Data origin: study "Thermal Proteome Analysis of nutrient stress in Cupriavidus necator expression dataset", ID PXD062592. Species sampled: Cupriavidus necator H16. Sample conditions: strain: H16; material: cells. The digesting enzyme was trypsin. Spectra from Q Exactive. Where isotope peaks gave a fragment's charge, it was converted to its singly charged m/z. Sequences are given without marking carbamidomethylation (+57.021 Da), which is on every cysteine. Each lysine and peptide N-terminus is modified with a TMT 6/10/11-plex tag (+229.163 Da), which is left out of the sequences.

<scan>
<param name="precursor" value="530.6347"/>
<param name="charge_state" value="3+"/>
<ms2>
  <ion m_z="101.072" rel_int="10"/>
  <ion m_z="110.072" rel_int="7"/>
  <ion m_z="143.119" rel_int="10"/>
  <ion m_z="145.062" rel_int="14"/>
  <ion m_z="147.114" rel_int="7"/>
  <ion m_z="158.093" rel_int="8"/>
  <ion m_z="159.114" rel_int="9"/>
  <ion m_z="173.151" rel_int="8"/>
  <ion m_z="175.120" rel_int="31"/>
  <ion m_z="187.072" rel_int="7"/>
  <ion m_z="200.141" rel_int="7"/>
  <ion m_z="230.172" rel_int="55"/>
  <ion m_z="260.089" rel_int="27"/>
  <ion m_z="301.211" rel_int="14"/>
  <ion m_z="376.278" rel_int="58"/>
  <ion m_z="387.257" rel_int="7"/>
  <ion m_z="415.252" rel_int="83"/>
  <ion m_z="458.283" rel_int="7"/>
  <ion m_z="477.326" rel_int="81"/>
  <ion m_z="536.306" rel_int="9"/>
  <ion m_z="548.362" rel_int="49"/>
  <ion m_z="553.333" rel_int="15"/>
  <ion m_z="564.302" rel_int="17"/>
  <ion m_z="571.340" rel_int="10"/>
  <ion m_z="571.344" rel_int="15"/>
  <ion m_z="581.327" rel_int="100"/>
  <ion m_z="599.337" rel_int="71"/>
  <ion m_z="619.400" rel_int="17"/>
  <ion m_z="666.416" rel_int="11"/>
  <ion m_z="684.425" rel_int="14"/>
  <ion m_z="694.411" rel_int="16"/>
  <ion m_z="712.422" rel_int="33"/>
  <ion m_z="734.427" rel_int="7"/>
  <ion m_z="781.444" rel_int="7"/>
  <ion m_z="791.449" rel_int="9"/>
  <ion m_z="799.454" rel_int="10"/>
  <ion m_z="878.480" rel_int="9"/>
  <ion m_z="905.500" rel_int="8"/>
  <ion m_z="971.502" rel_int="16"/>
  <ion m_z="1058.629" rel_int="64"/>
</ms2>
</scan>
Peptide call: ANPSLSGDAATK - very strong, 99%
Molecular formula: C62[13C]8H118N16[15N]2O23 | Precursor mass error: -0.2 ppm | Explained intensity: 75% | Cleavages seen: 10 of 11 | Protein match: DUF3300 domain-containing protein (H16_B2076, Q0JZG6) | Protein positions: 71-82 | Order not shown by the fragments: P3-S4
Peak labels:
* 376.278 = y1
* 477.326 = y2
* 548.362 = y3
* 619.400 = y4
* 734.427 = y5
* 791.449 = y6
* 878.480 = y7
* 301.211 = b1
* 415.252 = b2
* 599.337 = b4
* 712.422 = b5
* 799.454 = b6
* 971.502 = b8
* 581.327 = b4-H2O
* 694.411 = b5-H2O
* 781.444 = b6-H2O
* 387.257 = a2
* 571.344 = a4
* 684.425 = a5
* 145.062 = internal SG
* 187.072 = internal DA
* 260.089 = internal SGD
* 230.172 = cleaved tag